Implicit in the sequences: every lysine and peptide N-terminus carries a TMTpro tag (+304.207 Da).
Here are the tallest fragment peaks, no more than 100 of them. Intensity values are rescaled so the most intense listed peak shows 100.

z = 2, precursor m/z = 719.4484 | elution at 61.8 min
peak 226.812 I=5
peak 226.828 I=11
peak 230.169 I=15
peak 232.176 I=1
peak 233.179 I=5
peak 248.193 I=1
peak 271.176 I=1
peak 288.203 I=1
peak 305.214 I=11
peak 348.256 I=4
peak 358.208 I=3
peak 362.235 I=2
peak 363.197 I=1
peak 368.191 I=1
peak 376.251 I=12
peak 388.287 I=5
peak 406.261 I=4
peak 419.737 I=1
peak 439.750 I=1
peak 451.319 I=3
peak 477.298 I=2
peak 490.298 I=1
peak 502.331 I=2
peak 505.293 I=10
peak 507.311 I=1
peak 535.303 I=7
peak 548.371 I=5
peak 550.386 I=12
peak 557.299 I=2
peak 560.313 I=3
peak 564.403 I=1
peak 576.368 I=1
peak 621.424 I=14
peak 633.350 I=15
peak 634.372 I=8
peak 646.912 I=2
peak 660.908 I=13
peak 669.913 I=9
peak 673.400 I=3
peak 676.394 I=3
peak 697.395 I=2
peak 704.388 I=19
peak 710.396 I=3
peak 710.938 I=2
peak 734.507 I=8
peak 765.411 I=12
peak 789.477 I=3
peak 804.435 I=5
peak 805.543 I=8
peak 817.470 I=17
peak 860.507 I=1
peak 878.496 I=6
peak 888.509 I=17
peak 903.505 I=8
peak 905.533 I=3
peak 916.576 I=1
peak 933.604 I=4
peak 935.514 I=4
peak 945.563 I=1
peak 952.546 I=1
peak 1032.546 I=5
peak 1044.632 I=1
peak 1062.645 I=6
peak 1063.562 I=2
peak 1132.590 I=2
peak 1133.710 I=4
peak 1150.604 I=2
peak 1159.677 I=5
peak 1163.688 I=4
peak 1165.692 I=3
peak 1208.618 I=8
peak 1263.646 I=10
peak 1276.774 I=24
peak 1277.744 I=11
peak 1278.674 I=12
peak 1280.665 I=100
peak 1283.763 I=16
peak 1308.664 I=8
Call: AEQALAKV
How sure: high
Formula: C52[13C]14H114N12[15N]4O18; Precursor error: -1.8 ppm; Share of listed intensity explained: 33%; Cleavages seen: 7 of 7; Observed mass: 1436.882 Da; Order not shown by the fragments: none
Matched peaks: 550.386 y2, 621.424 y3, 734.507 y4, 805.543 y5, 933.604 y6, 1062.645 y7, 376.251 b1, 505.293 b2, 633.350 b3, 704.388 b4, 817.470 b5, 888.509 b6, 660.908 b7^2, 916.576 y6-NH3, 1044.632 y7-H2O, 348.256 a1, 477.298 a2, 676.394 a4, 789.477 a5, 710.938 precursor-NH3^2, 305.214 intact tag
Further peaks fit a co-eluting peptide: TEVMLGQSLR (2+, m/z 719.41): 288.203 y2, 535.303 b2, 560.313 y5, 634.372 b3, 673.400 y6, 765.411 b4, 804.435 y7, 878.496 b5, 903.505 y8, 935.514 b6, 1032.546 y9, 1150.604 b8

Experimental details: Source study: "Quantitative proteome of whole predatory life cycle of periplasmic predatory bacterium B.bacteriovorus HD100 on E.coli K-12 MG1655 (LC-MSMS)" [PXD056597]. The sample derives from Bdellovibrio bacteriovorus HD100. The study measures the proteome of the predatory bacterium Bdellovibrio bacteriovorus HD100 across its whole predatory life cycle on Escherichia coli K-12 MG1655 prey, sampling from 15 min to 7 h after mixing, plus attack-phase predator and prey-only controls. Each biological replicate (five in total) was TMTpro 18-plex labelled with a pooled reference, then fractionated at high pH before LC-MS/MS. Sample conditions: strain: HD100 and K-12 MG1655; material: cell pellet; genotype: wild type; medium: Ca/HEPES buffer. Proteins were digested with trypsin. The experiment used Orbitrap Fusion Lumos as its mass spectrometer.